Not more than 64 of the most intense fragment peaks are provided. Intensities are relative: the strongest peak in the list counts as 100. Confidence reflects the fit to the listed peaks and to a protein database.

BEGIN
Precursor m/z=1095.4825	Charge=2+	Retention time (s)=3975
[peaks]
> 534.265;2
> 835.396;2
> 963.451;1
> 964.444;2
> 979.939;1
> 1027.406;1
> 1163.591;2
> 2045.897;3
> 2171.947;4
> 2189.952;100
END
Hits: {"GSSGPYEDYATVQSDVGSWGK": 0.90}
PTMs: none
Precursor error: -2.0 ppm
Bonds covered: 6 of 20
Precursor neutral mass: 2188.950 Da
Residues whose order the peaks leave open: G1-S2, G4-A10, T11-V12, S14-V16, G17-K21
What each peak is: 534.265: y5, 835.396: y8, 963.451: y9, 979.939: y18++, 2045.897: y19, 1027.406: b10, 2189.952: p

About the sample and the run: Proteins were proteolysed with trypsin. Measured on timsTOF Pro.